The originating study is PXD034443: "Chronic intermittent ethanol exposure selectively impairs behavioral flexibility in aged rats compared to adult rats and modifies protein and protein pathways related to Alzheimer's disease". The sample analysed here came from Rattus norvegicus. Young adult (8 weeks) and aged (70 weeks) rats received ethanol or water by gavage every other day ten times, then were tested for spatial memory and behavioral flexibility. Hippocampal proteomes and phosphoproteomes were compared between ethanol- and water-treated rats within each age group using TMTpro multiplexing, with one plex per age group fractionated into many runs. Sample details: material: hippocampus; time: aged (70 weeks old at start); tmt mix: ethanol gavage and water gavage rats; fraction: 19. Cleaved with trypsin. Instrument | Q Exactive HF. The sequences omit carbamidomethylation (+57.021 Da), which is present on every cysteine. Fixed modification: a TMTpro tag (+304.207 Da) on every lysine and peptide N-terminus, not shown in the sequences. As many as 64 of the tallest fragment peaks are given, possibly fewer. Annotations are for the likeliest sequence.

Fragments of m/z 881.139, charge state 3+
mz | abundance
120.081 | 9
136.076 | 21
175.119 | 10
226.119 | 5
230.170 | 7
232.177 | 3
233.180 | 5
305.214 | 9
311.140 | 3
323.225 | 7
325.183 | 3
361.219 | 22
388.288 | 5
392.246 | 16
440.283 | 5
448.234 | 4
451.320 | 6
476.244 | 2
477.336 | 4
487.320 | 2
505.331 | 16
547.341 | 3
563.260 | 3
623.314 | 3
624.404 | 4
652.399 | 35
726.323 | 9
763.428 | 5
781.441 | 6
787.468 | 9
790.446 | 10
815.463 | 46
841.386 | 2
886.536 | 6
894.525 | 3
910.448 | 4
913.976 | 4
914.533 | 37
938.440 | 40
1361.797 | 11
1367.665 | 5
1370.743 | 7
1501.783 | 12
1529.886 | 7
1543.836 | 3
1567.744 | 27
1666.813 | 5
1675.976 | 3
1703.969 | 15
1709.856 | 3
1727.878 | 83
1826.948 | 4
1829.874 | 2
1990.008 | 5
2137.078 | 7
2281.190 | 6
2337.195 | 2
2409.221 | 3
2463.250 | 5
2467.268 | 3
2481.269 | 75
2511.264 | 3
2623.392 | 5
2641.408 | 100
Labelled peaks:
  175.119 y1 +R
  361.219 y3 +VS
  476.244 y4 +D
  623.314 y5 +F
  841.386 y7 +SM
  938.440 y8 +P
  1370.743 y9 +K
  1501.783 y10 +M
  1727.878 y12 +PE
  1826.948 y13 +V
  913.976 y13^2
  1990.008 y14 +Y
  2137.078 y15 +F
  392.246 b1 +S
  505.331 b2 +I
  652.399 b3 +F
  815.463 b4 +Y
  914.533 b5 +V
  1703.969 b9
  2281.190 b14
  1709.856 y12-H2O
  487.320 b2-H2O
  477.336 a2
  624.404 a3
  787.468 a4
  886.536 a5
  1675.976 a9
  2641.408 prec
  311.140 internal-FY
  790.446 internal-PEMK
  120.081 imm(F)
  136.076 imm(Y)
  305.214 whole tag
Possible sequences:
* SIFYVPEMKPSMFDVSR [99%]
Modifications: only the fixed ones
Elemental formula: C109[13C]14H191N23[15N]4O32S2
Explained intensity: 70%
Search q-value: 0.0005
Organism: Rattus norvegicus
Neutral mass: 2640.395 Da
Order not fixed by the main ion series: P6-E7, S11-M12, V15-S16